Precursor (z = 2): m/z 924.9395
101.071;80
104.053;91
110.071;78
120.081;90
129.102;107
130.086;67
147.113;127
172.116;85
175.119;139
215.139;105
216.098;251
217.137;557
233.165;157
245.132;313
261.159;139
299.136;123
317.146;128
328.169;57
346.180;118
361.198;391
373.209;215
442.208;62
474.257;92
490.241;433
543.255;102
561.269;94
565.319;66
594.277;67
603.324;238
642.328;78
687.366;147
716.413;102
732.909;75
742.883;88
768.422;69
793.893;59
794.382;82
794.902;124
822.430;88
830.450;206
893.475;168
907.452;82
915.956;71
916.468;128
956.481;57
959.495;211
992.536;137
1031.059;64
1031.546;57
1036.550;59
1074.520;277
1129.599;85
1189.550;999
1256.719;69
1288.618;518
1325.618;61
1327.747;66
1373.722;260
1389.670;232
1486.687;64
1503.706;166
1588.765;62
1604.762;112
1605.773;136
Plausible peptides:
1. MLTNTVDDENLIEWR [strong, 90%]
Formula: C79H125N21O28S
Theoretical neutral mass: 1847.8724 Da
Share of listed intensity explained: 64%
Cleavages seen: 13 of 14
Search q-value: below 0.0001
Source protein: DUF2797 domain-containing protein (Celly_1933, F0RD55)
Residues: 169-183
Residues whose order the peaks leave open: M1-L2
Fragment assignments:
y1+: 175.12
y2+: 361.20
y3+: 490.24
y4+: 603.32
y5+: 716.41
y6+: 830.45
y7+: 959.50
y8+: 1074.52
y9+: 1189.55
y10+: 1288.62
y11+: 1389.67
y12+: 1503.71
y13+: 1604.76
b2+: 245.13
b3+: 346.18
b5+: 561.27
y12-NH3+: 1486.69
b3-H2O+: 328.17
b4-H2O+: 442.21
b5-H2O+: 543.26
b6-H2O+: 642.33
a2+: 217.14
internal-LT: 215.14
internal-TN: 216.10
internal-TNT-H2O: 299.14
internal-TNT: 317.15
imm(M): 104.05
y13+ isotope: 1605.77
Looks chimeric with: FLSQPFHVAEQFTGLK [z=2] - y1+ 147.11, b2+ 261.16, y7+ 822.43, y8+ 893.48, y9+ 992.54, y10+ 1129.60, y12+ 1373.72

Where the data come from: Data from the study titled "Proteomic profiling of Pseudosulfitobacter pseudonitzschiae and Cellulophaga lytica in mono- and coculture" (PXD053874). The study covers Cellulophaga lytica and Pseudosulfitobacter pseudonitzschiae. Sample conditions: material: cells from agar colonies; medium: RMAR agar (1.2% agar). The sample was digested using trypsin. MS instrument: Orbitrap Exploris 480 | fragmentation: HCD.